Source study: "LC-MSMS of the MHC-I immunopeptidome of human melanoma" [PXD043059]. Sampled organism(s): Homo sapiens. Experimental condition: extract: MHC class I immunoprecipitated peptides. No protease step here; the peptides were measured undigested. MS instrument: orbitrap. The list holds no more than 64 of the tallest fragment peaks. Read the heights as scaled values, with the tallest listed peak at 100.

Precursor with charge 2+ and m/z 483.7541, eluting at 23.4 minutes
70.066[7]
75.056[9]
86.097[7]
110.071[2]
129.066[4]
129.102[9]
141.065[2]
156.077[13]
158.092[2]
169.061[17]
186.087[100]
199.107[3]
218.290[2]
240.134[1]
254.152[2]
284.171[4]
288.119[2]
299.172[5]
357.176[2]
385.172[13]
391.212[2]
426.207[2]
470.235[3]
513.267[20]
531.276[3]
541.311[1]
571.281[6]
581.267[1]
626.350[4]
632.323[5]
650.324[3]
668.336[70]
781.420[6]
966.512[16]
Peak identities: 70.07 [immonium P]; 86.10 [immonium L/I]; 110.07 [immonium H]; 156.08 [y(1)]; 158.09 [a(2)]; 169.06 [b(2)-NH3]; 186.09 [b(2)]; 199.11 [internal-PT]; 284.17 [y(2)]; 288.12 [internal-TGE]; 299.17 [b(3)]; 385.17 [internal-PTGE]; 391.21 [y(7)(2+)]; 470.24 [y(4)]; 513.27 [internal-PTGEK]; 571.28 [y(5)]; 650.32 [y(6)-H2O]; 668.34 [y(6)]; 781.42 [y(7)]
Top candidate: GQIPTGEKH
Match confidence: 0.99
Cleavages seen: 6 of 8 | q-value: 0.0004 | Taxon: Homo sapiens | Measured neutral mass: 965.494 Da